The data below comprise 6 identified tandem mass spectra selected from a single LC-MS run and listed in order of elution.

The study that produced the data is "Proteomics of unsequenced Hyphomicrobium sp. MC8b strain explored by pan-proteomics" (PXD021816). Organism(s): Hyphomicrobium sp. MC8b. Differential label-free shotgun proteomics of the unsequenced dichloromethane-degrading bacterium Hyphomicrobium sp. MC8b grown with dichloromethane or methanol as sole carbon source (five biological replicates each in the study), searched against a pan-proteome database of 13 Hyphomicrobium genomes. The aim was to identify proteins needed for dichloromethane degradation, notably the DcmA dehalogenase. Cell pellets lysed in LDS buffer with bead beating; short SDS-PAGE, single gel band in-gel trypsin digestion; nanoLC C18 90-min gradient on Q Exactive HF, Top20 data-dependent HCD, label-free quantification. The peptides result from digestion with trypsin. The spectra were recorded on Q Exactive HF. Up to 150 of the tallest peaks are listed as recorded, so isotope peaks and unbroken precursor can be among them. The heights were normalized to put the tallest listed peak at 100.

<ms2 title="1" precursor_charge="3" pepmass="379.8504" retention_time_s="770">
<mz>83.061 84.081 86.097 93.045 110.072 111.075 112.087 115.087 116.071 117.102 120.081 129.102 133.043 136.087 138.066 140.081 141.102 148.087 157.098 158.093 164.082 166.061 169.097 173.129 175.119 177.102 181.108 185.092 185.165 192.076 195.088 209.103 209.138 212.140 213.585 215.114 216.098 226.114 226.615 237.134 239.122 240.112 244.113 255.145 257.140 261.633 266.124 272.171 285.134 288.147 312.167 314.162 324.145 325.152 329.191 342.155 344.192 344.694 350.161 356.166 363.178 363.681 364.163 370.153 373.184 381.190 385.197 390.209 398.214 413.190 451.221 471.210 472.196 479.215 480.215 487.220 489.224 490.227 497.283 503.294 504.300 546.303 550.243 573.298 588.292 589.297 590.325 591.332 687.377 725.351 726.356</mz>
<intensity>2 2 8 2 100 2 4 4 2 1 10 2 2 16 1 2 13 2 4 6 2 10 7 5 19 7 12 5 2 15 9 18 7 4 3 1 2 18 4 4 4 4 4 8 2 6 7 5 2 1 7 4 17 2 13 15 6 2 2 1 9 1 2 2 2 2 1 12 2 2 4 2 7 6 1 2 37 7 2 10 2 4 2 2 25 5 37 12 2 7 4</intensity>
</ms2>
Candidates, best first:
1. AHGFHVC[Carbamidomethyl]GPR [very strong, 99%]
Molecular formula: C49H72N18O12S
Intensity explained: 55%
Residues the ladder does not order: A1-H2
Peaks accounted for:
- 110.072: immonium H
- 111.075: immonium H M+1
- 112.087: immonium R-NH3
- 120.081: immonium F
- 133.043: immonium C(cam)
- 158.093: y1-NH3
- 175.119: y1
- 181.108: a2
- 195.088: int HG
- 209.103: b2
- 209.138: int HV-CO
- 237.134: int HV
- 255.145: y2-NH3
- 257.140: int FH-CO
- 266.124: b3
- 272.171: y2
- 285.134: int FH
- 312.167: y3-NH3
- 329.191: y3
- 342.155: int HGF
- 363.178: y6++
- 363.681: y6++ M+1
- 385.197: a4
- 413.190: b4
- 471.210: y4-H2O
- 472.196: y4-NH3
- 479.215: int HGFH
- 480.215: int HGFH M+1
- 489.224: y4
- 490.227: y4 M+1
- 588.292: y5
- 589.297: y5 M+1
- 725.351: y6
- 726.356: y6 M+1

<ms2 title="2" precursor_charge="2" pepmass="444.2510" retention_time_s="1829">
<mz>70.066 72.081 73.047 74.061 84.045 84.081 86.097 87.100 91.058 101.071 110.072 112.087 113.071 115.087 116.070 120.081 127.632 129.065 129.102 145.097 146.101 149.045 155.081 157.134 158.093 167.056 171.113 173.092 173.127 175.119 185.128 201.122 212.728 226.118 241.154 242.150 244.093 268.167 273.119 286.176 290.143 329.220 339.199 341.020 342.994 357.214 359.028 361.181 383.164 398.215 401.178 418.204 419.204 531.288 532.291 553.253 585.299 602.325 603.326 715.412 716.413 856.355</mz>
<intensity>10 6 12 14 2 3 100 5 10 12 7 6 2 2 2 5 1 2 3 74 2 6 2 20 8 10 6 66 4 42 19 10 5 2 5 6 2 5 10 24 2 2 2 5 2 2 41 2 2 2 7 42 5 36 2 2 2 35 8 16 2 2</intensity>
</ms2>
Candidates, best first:
1. TALAIGADR [very strong, 99%]
Molecular formula: C37H66N12O13
Intensity explained: 78%
Residues the ladder does not order: T1-A2
Peaks accounted for:
- 74.061: a1
- 86.097: immonium L/I
- 87.100: immonium L/I M+1
- 101.071: int GA-CO
- 112.087: immonium R-NH3
- 129.065: int GA
- 145.097: a2
- 146.101: a2 M+1
- 155.081: b2-H2O
- 157.134: int AL-CO
- 158.093: y1-NH3
- 171.113: int IG
- 173.092: b2
- 175.119: y1
- 185.128: int AL
- 242.150: int AIG
- 244.093: int GAD
- 268.167: b3-H2O
- 273.119: y2-NH3
- 286.176: b3
- 290.143: y2
- 329.220: a4
- 339.199: b4-H2O
- 357.214: b4
- 361.181: y3
- 401.178: y4-NH3
- 418.204: y4
- 419.204: y4 M+1
- 531.288: y5
- 532.291: y5 M+1
- 585.299: y6-NH3
- 602.325: y6
- 603.326: y6 M+1
- 715.412: y7
- 716.413: y7 M+1

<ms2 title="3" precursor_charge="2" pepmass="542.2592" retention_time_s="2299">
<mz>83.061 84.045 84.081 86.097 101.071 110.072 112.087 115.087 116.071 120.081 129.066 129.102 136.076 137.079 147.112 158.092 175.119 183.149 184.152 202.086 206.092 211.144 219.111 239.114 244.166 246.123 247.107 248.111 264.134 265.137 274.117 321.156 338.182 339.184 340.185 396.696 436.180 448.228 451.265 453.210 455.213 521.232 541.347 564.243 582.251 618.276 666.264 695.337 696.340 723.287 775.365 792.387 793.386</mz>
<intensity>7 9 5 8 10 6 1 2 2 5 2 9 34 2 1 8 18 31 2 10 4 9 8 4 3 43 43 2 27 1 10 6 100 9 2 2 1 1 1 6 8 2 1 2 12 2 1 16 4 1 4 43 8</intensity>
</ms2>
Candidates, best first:
1. QYPIEDYR [very strong, 99%]
Molecular formula: C49H70N12O16
Intensity explained: 70%
Residues the ladder does not order: Q1-Y2
Peaks accounted for:
- 84.045: immonium E-H2O
- 86.097: immonium L/I
- 101.071: a1
- 112.087: immonium R-NH3
- 136.076: immonium Y
- 137.079: immonium Y M+1
- 158.092: y1-NH3
- 175.119: y1
- 183.149: int PI-CO
- 184.152: int PI-CO M+1
- 211.144: int PI
- 264.134: a2
- 265.137: a2 M+1
- 274.117: b2-H2O
- 321.156: y2-NH3
- 338.182: y2
- 339.184: y2 M+1
- 340.185: int PIE
- 396.696: y6++
- 436.180: y3-NH3
- 453.210: y3
- 455.213: int PIED
- 564.243: y4-H2O
- 582.251: y4
- 618.276: int PIEDY
- 695.337: y5
- 696.340: y5 M+1
- 775.365: y6-NH3
- 792.387: y6
- 793.386: y6 M+1

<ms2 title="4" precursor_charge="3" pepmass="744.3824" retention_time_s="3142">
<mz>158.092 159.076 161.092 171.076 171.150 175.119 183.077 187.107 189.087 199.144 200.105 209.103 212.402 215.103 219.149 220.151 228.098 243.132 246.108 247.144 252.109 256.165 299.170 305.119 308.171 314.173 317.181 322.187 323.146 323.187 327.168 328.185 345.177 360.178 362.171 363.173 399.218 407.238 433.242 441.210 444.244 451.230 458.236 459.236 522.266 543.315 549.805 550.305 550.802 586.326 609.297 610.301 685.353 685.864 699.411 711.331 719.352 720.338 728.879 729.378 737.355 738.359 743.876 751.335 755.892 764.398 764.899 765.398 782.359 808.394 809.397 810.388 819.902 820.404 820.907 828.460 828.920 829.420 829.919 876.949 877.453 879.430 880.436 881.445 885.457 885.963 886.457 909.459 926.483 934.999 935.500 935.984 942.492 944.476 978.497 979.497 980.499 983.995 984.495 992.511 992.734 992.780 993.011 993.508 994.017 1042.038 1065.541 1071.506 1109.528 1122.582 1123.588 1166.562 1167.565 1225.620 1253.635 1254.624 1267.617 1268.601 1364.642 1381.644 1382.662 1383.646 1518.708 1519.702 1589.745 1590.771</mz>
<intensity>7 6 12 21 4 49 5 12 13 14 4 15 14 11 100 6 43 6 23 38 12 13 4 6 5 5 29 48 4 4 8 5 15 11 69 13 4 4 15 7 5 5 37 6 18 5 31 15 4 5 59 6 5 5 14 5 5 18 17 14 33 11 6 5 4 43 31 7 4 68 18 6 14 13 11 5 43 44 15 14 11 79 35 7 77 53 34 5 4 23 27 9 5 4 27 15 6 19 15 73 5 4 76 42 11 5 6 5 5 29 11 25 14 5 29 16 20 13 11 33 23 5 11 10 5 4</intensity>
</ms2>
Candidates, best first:
1. STGVVVVAHNTGMVAAQSAEFR [very strong, 99%]
Molecular formula: C95H155N29O31S
Intensity explained: 41%
Residues the ladder does not order: S1-T2
Peaks accounted for:
- 158.092: y1-NH3
- 159.076: int TG
- 161.092: a2
- 171.076: b2-H2O
- 171.150: int VV-CO
- 175.119: y1
- 189.087: b2
- 199.144: int VV
- 200.105: int AQ
- 209.103: int AH
- 228.098: b3-H2O
- 246.108: b3
- 252.109: int HN
- 256.165: int GVV
- 308.171: int VAH
- 317.181: a4
- 322.187: y2
- 323.146: int AHN
- 323.187: y2 M+1
- 327.168: b4-H2O
- 345.177: b4
- 360.178: y6-H2O++
- 407.238: int VVAH
- 444.244: b5
- 451.230: y3
- 522.266: y4
- 543.315: b6
- 609.297: y5
- 610.301: y5 M+1
- 719.352: y6-H2O
- 737.355: y6
- 738.359: y6 M+1
- 808.394: y7
- 809.397: y7 M+1
- 879.430: y8
- 880.436: y8 M+1
- 881.445: y8 M+2
- 978.497: y9
- 979.497: y9 M+1
- 980.499: y9 M+2
- 1122.582: b12
- 1123.588: b12 M+1
- 1166.562: y11
- 1167.565: y11 M+1
- 1253.635: b13
- 1267.617: y12
- 1381.644: y13
- 1518.708: y14
- 1519.702: y14 M+1
- 1589.745: y15

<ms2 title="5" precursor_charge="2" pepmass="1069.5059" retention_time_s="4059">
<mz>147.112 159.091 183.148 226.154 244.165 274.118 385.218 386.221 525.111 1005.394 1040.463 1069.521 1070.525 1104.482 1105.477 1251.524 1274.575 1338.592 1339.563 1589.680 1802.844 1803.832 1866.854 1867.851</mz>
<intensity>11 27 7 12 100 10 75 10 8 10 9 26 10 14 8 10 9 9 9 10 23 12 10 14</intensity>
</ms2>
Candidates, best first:
1. RIDPC[Carbamidomethyl]M[Oxidation]SEVFSWEQIPK [strong, 90%]
Molecular formula: C94H144N24O29S2
Intensity explained: 69%
Residues the ladder does not order: R1-D3, P4-E8, W12-I15
Peaks accounted for:
- 147.112: y1
- 159.091: immonium W
- 226.154: y2-H2O
- 244.165: y2
- 274.118: int SW
- 385.218: b3
- 386.221: b3 M+1
- 1005.394: b8
- 1104.482: b9
- 1105.477: b9 M+1
- 1251.524: b10
- 1274.575: b11-CH4SO
- 1338.592: b11

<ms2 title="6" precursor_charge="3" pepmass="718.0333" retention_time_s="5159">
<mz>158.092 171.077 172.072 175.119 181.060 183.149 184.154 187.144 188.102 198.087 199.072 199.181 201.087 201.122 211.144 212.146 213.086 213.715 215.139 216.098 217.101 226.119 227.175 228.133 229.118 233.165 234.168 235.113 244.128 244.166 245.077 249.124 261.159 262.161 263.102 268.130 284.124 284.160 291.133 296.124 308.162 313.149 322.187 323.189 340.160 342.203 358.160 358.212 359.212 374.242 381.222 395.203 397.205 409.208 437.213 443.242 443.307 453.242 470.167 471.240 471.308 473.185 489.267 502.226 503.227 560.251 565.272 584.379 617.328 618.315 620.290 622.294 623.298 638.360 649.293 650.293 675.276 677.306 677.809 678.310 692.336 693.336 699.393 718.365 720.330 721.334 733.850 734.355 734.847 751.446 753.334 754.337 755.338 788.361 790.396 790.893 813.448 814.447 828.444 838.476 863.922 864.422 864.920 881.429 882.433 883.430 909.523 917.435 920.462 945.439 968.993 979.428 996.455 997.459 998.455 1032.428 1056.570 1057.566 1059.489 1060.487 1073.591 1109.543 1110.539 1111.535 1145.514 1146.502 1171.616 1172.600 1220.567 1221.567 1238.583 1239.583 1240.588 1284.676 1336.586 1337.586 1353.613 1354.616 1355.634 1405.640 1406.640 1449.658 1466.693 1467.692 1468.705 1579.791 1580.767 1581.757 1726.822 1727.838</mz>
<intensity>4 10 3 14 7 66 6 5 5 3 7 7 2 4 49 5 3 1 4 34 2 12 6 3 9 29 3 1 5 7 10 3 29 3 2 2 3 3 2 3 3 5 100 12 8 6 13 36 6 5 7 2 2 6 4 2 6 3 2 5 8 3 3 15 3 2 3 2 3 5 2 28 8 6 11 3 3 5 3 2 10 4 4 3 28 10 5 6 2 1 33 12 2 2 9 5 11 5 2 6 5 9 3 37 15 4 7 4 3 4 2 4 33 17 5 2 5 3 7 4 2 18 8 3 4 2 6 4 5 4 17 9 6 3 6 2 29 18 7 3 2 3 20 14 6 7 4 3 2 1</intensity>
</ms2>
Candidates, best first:
1. TNPLFLLDEIDKMGQDFR [very strong, 99%]
Molecular formula: C96H150N24O30S
Intensity explained: 74%
Residues the ladder does not order: T1-N2
Peaks accounted for:
- 158.092: y1-NH3
- 175.119: y1
- 183.149: int PL-CO
- 184.154: int PL-CO M+1
- 188.102: a2
- 198.087: b2-H2O
- 199.072: b2-NH3
- 199.181: int LL-CO
- 201.122: int LD-CO
- 211.144: int PL
- 212.146: int PL M+1
- 216.098: b2
- 217.101: b2 M+1
- 227.175: int LL
- 229.118: int LD
- 233.165: int LF-CO
- 234.168: int LF-CO M+1
- 244.128: int DK
- 245.077: int DE
- 261.159: int LF
- 262.161: int LF M+1
- 263.102: int DF
- 296.124: b3-NH3
- 313.149: b3
- 322.187: y2
- 323.189: y2 M+1
- 342.203: int LLD
- 358.160: int LDE
- 358.212: int PLF
- 359.212: int PLF M+1
- 374.242: int LFL
- 409.208: b4-NH3
- 437.213: y3
- 473.185: int DEID
- 489.267: int FLLD
- 565.272: y4
- 584.379: int PLFLL
- 622.294: y5
- 623.298: y5 M+1
- 677.306: y11++
- 677.809: y11++ M+1
- 678.310: y11++ M+2
- 733.850: y12++
- 734.355: y12++ M+1
- 753.334: y6
- 754.337: y6 M+1
- 755.338: y6 M+2
- 790.396: y13++
- 790.893: y13++ M+1
- 863.922: y14++
- 864.422: y14++ M+1
- 864.920: y14++ M+2
- 881.429: y7
- 882.433: y7 M+1
- 883.430: y7 M+2
- 920.462: y15++
- 968.993: y16++
- 979.428: y8-NH3
- 996.455: y8
- 997.459: y8 M+1
- 998.455: y8 M+2
- 1109.543: y9
- 1110.539: y9 M+1
- 1111.535: y9 M+2
- 1220.567: y10-H2O
- 1221.567: y10-H2O M+1
- 1238.583: y10
- 1239.583: y10 M+1
- 1240.588: y10 M+2
- 1336.586: y11-NH3
- 1337.586: y11-NH3 M+1
- 1353.613: y11
- 1354.616: y11 M+1
- 1449.658: y12-NH3
- 1466.693: y12
- 1467.692: y12 M+1
- 1468.705: y12 M+2
- 1579.791: y13